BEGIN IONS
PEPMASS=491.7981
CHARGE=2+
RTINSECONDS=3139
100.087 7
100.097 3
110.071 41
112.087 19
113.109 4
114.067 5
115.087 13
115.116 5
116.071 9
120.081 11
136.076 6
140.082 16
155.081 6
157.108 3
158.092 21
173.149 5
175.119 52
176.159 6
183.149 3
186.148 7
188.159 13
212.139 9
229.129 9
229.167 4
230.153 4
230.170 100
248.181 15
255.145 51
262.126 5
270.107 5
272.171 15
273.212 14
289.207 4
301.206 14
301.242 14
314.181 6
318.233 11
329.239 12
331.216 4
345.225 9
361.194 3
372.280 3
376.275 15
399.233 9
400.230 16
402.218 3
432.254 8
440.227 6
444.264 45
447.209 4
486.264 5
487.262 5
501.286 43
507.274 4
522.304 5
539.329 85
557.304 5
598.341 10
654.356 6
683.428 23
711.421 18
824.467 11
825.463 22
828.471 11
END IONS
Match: [TMT6plex]-VDGPLPR (0.98)
Chemical formula: C41[13C]4H76N11[15N]O12 | Theoretical neutral mass: 981.5810 Da | Intensity explained: 58% | Cleavages seen: 6 of 6 | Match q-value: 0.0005 | Stretches of unproven order: none
Labelled peaks: y1+ 175.12; y2+ 272.17; y5+ 539.33; y6+ 654.36; b1+ 329.24; b2+ 444.26; b3+ 501.29; b4+ 598.34; b5+ 711.42; y1-H2O+ 157.11; y1-NH3+ 158.09; y2-NH3+ 255.15; y5-NH3+ 522.30; a1+ 301.24; a5+ 683.43; internal-GP 155.08; internal-DGP 270.11; imm. R-NH3 112.09; tag ion 230.17

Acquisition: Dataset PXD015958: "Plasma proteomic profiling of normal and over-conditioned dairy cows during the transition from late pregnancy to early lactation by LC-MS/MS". Sample: Bos taurus. Sample conditions: strain: Holstein; material: blood plasma. Proteolysis: trypsin. Data were collected on Q Exactive Plus.